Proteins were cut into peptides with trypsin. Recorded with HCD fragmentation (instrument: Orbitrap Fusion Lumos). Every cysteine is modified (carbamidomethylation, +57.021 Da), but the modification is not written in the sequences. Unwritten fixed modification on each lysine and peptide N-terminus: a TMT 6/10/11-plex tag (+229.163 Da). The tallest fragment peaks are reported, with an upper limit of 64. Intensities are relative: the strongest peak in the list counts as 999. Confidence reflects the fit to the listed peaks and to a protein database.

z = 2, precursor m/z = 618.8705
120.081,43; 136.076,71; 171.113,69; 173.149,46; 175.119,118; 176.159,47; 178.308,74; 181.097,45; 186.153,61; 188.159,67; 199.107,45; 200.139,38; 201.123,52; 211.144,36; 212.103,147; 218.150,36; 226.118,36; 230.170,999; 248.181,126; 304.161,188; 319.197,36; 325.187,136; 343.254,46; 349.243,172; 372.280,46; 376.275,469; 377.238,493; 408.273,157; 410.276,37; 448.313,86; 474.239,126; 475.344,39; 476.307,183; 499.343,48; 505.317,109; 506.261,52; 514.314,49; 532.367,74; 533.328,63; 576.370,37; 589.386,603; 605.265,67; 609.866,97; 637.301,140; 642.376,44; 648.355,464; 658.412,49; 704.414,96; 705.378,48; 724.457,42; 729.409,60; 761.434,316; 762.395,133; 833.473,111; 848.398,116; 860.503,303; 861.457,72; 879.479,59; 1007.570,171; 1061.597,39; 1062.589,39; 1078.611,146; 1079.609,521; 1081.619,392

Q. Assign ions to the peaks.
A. 376.28 y_1 +K | 475.34 y_2 +V | 532.37 y_3 +G | 589.39 y_4 +G | 704.41 y_5 +D | 761.43 y_6 +G | 860.50 y_7 +V | 377.24 b_1 +F | 476.31 b_2 +V | 533.33 b_3 +G | 648.36 b_4 +D | 705.38 b_5 +G | 762.40 b_6 +G | 349.24 a_1 | 448.31 a_2 | 609.87 p-H2O++ | 120.08 immonium F | 230.17 whole tag

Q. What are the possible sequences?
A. FVGDGGVK
P(correct): 99%

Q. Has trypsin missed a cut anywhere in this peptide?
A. None present.

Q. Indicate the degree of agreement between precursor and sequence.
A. m/z (calc) = 618.8713; error = -1.2 ppm.

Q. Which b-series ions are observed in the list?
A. b1, b2, b3, b4, b5 and b6.